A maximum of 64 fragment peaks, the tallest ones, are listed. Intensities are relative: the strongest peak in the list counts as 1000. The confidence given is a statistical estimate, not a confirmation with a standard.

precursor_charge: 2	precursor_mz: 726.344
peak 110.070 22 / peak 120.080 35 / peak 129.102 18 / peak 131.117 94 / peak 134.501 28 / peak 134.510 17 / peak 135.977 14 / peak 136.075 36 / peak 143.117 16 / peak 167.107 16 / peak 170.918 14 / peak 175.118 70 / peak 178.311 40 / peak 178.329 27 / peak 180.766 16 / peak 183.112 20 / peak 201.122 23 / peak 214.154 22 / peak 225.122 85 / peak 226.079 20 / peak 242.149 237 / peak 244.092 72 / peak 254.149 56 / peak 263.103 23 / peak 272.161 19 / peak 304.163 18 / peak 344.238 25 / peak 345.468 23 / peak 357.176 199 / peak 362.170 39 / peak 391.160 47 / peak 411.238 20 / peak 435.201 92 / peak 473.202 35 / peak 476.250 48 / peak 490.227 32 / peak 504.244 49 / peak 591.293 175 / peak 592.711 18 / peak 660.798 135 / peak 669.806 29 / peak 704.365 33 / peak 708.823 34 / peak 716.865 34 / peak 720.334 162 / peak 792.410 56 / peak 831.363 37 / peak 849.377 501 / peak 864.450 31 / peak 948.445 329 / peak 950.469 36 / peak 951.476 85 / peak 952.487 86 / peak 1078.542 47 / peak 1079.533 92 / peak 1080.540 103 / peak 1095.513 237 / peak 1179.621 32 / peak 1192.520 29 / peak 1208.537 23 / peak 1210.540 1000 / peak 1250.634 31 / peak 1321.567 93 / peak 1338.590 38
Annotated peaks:
175.118,y1+ +R
304.163,y2+ +E
435.201,y3+ +M
591.293,y5+ +GV
720.334,y6+ +E
849.377,y7+ +E
948.445,y8+ +V
1095.513,y9+ +F
1210.540,y10+ +D
1338.590,y11+ +Q
669.806,y11++
242.149,b2+ +IQ
357.176,b3+ +D
504.244,b4+ +F
831.363,y7-H2O+
1192.520,y10-H2O+
1321.567,y11-NH3+
660.798,y11-H2O++
225.122,b2-NH3+
214.154,a2+
476.250,a4+
244.092,internal QD
263.103,internal DF
362.170,internal DFV
391.160,internal QDF
490.227,internal QDFV
120.080,Imm-F
Possible sequences:
* IQDFVEEGVMER 99%
Modified residues: none | Chemical formula: C62H98N16O22S | Calculated mass: 1450.6762 Da | Matched intensity: 74% | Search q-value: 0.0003 | From protein: BY PROTMAP: gi|647399005|emb|CDR43369.1| RHTO0S08e00826g1_1 [Rhodosporidium toruloides] (FGENESH: predicted gene_5.290, A0A0K3CAW2) | Organism: Rhodotorula toruloides | Neutral mass: 1450.673 Da | Order taken from the database: G8-V9

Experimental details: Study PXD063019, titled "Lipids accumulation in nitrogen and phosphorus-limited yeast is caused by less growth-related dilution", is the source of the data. The study's record names Yarrowia lipolytica and Rhodotorula toruloides. Enzyme: trypsin. The peptide ions were fragmented by HCD.